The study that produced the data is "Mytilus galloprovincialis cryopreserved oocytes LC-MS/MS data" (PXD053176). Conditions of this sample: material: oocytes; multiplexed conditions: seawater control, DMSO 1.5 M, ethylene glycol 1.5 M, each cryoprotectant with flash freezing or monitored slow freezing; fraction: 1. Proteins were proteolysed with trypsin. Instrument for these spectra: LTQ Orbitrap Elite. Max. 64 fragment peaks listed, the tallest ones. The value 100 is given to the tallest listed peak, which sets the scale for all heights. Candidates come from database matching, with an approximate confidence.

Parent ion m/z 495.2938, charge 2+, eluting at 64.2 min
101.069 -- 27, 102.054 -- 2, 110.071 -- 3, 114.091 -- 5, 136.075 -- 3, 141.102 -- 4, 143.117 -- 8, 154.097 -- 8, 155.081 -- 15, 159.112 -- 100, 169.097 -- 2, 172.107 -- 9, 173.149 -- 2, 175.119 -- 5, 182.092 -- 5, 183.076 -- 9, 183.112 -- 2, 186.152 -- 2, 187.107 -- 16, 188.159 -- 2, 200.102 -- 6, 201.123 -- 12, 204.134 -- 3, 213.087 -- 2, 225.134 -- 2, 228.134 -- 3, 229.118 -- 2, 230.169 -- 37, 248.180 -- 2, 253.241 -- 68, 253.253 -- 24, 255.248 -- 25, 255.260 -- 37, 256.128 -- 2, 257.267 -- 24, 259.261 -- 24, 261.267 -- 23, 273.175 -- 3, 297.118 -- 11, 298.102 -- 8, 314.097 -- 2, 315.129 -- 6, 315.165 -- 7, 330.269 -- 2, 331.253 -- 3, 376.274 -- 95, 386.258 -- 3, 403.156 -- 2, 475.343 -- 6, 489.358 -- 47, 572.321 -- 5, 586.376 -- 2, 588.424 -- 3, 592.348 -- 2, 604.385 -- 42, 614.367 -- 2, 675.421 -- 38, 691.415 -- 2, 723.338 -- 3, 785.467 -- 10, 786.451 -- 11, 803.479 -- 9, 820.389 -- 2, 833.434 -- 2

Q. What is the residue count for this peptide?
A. Length: 7 residues.

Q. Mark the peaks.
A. 376.274 y1, 489.358 y2, 604.385 y3, 675.421 y4, 803.479 y5, 187.107 b2, 315.165 b3, 586.376 y3-H2O, 785.467 y5-H2O, 786.451 y5-NH3, 169.097 b2-H2O, 159.112 a2, 172.107 internal-QA-CO, 200.102 internal-QA, 201.123 internal-DI-CO, 228.134 internal-VQ, 229.118 internal-DI, 315.129 internal-QAD, 230.169 intact tag

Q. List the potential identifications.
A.
- SVQADIK(tmt) [98%]

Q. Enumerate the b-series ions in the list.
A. b2 and b3.

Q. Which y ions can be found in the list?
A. y1, y2, y3, y4 and y5.